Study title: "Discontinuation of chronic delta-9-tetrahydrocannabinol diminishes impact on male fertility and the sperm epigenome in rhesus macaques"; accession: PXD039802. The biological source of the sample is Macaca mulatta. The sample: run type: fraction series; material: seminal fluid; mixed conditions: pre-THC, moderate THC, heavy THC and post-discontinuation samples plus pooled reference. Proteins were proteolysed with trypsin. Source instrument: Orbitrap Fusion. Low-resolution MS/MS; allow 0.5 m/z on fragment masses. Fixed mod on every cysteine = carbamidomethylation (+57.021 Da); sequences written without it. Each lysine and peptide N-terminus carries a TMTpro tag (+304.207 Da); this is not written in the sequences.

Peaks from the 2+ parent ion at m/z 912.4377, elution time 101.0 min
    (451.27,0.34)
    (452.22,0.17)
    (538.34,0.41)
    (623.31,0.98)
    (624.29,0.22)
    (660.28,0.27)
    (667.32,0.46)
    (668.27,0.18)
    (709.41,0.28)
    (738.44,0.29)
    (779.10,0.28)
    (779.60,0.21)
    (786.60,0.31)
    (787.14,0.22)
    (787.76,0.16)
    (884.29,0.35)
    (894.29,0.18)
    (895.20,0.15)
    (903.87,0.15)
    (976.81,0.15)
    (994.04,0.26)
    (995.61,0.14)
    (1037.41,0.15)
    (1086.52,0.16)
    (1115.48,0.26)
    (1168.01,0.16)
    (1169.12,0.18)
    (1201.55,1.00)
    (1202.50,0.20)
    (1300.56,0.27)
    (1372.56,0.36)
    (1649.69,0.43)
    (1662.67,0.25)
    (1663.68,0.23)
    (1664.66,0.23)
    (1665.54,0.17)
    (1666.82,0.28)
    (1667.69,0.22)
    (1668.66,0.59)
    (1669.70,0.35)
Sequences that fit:
1. FQETFEDVFSDR: 0.99
Formula: C76[13C]7H119N17[15N]2O27; Backbone bonds with an ion: 6 of 11
Fragment matches:
* 623.31 = y(5)
* 738.44 = y(6)
* 1115.48 = y(9)
* 1372.56 = y(11)
* 452.22 = b(1)
* 709.41 = b(3)
* 1086.52 = b(6)
* 1201.55 = b(7)
* 1300.56 = b(8)
* 1649.69 = b(11)
* 624.29 = y(5)+i
* 1202.50 = b(7)+i